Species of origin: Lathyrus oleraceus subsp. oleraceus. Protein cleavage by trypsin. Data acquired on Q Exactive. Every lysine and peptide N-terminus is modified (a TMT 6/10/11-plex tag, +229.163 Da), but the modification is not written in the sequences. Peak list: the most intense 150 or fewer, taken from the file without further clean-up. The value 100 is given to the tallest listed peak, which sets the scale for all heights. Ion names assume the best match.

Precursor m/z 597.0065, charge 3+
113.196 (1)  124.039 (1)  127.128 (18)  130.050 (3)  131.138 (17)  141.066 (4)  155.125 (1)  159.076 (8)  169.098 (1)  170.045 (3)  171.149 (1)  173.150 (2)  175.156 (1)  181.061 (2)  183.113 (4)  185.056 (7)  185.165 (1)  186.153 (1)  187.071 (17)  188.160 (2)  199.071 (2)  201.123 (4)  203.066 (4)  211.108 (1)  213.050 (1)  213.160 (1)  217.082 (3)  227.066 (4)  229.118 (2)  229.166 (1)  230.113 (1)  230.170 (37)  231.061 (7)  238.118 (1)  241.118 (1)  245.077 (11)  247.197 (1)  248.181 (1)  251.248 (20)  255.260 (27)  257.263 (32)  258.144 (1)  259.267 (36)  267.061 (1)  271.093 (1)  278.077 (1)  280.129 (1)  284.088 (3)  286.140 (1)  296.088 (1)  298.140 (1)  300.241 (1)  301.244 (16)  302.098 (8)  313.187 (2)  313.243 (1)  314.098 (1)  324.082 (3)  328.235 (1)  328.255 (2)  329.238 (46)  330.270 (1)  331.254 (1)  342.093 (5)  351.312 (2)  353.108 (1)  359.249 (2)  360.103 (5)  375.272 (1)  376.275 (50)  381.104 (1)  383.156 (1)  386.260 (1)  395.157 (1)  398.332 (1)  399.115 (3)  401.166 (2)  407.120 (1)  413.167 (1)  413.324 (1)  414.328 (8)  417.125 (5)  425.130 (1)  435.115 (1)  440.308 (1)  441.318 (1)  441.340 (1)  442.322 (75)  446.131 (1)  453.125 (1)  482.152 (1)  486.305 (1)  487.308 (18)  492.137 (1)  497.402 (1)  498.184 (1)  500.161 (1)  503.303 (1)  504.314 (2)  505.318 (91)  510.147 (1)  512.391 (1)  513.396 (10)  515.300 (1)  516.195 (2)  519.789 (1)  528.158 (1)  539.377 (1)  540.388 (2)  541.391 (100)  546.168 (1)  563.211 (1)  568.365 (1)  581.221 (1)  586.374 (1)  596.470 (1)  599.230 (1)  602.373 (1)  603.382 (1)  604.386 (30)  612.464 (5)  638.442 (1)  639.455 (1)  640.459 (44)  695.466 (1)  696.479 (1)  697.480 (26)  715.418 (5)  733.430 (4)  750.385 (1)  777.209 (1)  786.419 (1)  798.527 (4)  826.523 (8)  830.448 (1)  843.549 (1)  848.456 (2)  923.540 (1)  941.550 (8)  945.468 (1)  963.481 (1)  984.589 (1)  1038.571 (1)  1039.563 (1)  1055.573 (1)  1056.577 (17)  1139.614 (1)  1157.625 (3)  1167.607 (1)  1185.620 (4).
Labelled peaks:
- tag reporter, 127.128
- tag reporter, 131.138
- internal-GE-CO, 159.076
- internal-IV-CO, 185.165
- internal-GE, 187.071
- internal-EV-CO, 201.123
- internal-DD-CO, 203.066
- internal-EV-H2O, 211.108
- internal-IV, 213.160
- internal-ED-CO, 217.082
- internal-ED-H2O, 227.066
- internal-EV, 229.118
- cleaved tag, 230.170
- internal-DD, 231.061
- internal-ED, 245.077
- internal-GED-H2O, 284.088
- internal-VGE, 286.140
- a1, 301.244
- internal-GED, 302.098
- b1, 329.238
- internal-EDD-H2O, 342.093
- y1-NH3, 359.249
- internal-EDD, 360.103
- y1, 376.275
- internal-VGED, 401.166
- a2, 414.328
- internal-GEDD, 417.125
- b2, 442.322
- y2-H2O, 487.308
- y2, 505.318
- a3, 513.396
- b3, 541.391
- y3-H2O, 586.374
- y3, 604.386
- a4, 612.464
- b4, 640.459
- b5, 697.480
- y4-H2O, 715.418
- y4, 733.430
- a6, 798.527
- b6, 826.523
- y5-H2O, 830.448
- y5, 848.456
- b7-H2O, 923.540
- b7, 941.550
- y6-H2O, 945.468
- y6, 963.481
- b8-H2O, 1038.571
- b8, 1056.577
- a9, 1157.625
- b9-H2O, 1167.607
- b9, 1185.620
Peptide candidates:
  VIVVGEDDEVEK (99%)
Mods: only the fixed ones
Molecular formula: C73[13C]8H135N15[15N]2O27
Precursor mass error: +3.0 ppm
Matched intensity: 78%
Cleavages seen: 11 of 11
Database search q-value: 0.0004
Measured neutral mass: 1787.998 Da
Residues the ladder does not order: none